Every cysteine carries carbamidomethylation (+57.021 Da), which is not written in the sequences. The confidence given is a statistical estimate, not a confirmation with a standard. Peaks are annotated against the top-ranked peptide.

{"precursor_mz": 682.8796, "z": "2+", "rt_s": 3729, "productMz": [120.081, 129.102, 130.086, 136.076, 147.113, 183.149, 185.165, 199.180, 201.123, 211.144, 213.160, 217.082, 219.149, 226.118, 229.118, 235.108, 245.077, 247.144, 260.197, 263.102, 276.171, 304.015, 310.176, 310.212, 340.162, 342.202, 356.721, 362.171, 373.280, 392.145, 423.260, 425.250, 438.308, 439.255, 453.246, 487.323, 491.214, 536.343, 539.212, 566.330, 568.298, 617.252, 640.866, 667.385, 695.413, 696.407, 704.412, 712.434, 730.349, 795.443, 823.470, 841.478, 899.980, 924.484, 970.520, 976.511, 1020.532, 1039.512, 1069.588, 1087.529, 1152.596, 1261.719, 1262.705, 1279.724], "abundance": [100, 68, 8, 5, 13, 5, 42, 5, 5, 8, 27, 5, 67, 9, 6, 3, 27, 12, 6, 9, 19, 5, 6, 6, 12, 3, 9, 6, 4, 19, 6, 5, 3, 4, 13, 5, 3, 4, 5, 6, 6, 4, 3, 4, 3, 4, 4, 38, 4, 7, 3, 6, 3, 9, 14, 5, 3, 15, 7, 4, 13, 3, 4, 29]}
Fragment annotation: 129.102 [y1-H2O], 130.086 [y1-NH3], 136.076 [Imm-Y], 147.113 [y1], 185.165 [a2], 213.160 [b2], 310.176 [y2], 342.202 [internal-LLD], 423.260 [y3], 536.343 [y4], 667.385 [y5], 795.443 [y7], 924.484 [y8], 1039.512 [y9], 1152.596 [y10]
Assignment: VLLDEGAMLLYK, probability 99%
Molecular formula: C63H105N13O18S | Monoisotopic mass: 1363.7421 Da | Precursor error: +1.8 ppm | Bonds covered: 9 of 11 | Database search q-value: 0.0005 | Protein match: NACHT, LRR and PYD domains-containing protein 7 (NLRP7, Q8WX94) | Position in protein: 800-811 | Organism: Homo sapiens | Measured neutral mass: 1363.745 Da

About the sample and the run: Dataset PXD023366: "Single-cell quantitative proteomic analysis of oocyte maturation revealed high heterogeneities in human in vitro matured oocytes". Biological source: Homo sapiens. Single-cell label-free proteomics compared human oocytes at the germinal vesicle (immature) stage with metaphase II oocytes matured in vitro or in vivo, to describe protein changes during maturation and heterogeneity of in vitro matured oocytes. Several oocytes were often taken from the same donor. The protease used was trypsin. Data were collected with HCD fragmentation on Q Exactive HF.